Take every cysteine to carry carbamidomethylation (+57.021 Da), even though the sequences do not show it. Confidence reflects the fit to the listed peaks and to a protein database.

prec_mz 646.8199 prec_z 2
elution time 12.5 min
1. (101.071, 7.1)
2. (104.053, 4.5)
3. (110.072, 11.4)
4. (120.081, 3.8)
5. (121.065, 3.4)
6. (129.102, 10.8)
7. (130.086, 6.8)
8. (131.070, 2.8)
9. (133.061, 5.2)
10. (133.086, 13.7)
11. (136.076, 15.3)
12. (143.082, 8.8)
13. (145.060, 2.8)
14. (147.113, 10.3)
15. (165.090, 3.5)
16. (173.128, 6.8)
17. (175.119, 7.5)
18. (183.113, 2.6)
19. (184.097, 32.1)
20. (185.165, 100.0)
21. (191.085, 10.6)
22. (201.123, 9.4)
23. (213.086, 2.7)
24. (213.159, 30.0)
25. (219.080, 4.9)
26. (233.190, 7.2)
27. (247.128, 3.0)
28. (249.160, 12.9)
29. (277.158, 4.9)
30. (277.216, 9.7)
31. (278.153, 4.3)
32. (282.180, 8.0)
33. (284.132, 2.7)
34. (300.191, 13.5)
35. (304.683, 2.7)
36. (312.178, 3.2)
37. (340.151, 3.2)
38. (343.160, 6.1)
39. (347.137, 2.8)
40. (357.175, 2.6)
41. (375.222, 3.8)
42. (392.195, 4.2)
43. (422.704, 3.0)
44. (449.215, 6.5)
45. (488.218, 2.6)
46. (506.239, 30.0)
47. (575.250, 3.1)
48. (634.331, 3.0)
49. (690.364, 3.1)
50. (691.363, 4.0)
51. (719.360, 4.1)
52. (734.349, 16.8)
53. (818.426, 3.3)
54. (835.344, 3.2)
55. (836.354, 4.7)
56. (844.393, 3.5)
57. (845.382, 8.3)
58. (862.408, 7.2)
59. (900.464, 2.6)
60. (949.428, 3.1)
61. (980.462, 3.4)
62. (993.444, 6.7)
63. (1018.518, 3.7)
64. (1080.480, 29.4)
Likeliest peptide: VISMQK[Succinyl]GGNMK
Certainty: 99%
Modified residues: succinylation on K6
Explained intensity: 63%
Cleavages seen: 9 of 10
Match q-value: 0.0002
Protein: Creatine kinase B-type (Ckb, Q04447)
Location: 237-247
Species: Mus musculus
Precursor neutral mass: 1291.625 Da
Fragment ions: Q immonium (101.07), M immonium (104.05), y1-H2O+ (129.10), y1-NH3+ (130.09), y1+ (147.11), int IS-CO (173.13), int IS-H2O (183.11), a2+ (185.17), int SM-CO (191.09), int IS (201.12), b2+ (213.16), int SM (219.08), y2+ (278.15), b3-H2O+ (282.18), b3+ (300.19), int K[Succinyl]GG (343.16), int SMQ (347.14), int QK[Succinyl] (357.18), y3+ (392.20), y4+ (449.22), int MQK[Succinyl] (488.22), y5+ (506.24), int SMQK[Succinyl] (575.25), y6+ (734.35), y7-NH3+ (845.38), y7+ (862.41), y8+ (993.44), y9+ (1080.48)

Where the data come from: Sample from Mus musculus. Recorded for this sample: strain: C57BL/6; material: brain tissue; treatment: sham (saline injection); time: 3 days after surgery; extract: succinyllysine-enriched peptides. Digestion was done with trypsin. Instrument: Q Exactive HF; fragmentation: HCD.